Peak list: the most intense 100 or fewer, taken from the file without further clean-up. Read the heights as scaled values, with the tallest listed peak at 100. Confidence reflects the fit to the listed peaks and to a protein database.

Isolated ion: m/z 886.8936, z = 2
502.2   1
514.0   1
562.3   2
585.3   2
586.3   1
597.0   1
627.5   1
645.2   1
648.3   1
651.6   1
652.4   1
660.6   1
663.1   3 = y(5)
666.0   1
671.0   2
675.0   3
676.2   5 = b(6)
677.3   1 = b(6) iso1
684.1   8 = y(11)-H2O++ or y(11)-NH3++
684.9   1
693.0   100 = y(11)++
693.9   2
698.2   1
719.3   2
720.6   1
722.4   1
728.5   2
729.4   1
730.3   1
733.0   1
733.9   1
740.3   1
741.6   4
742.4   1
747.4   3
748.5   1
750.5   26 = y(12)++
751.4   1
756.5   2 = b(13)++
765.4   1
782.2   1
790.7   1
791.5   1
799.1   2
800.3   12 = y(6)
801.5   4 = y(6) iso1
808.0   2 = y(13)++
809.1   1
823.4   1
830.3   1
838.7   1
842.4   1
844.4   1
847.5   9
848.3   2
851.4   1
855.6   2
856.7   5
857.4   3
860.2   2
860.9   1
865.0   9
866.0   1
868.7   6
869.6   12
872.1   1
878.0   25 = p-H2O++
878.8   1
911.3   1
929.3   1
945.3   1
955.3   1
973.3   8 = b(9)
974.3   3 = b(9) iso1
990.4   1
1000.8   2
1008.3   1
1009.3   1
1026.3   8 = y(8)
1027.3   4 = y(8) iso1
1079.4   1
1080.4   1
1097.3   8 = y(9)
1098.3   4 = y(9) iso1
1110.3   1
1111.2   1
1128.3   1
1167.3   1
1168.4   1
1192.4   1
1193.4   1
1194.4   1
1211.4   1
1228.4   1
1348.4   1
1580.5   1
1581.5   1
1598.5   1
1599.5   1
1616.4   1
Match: GTDDMRAPEHTHYSR
Confidence in the match: 0.99
Elemental formula: C72H109N25O26S
Theoretical neutral mass: 1771.7696 Da
Precursor error: +1.7 ppm
Share of listed intensity explained: 64%
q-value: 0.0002
Organism: Bemisia tabaci
Residues the ladder does not order: G1-T2, M5-R6, P8-E9, T11-Y13, S14-R15

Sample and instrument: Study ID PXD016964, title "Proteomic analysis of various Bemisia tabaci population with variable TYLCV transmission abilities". Sample organism: Bemisia tabaci. Sample conditions: material: whole adult insects; medium: cotton seedlings. The digest was prepared with trypsin. Acquisition was done on LTQ Orbitrap Velos. The fragment scans are low resolution (about ±0.5 m/z).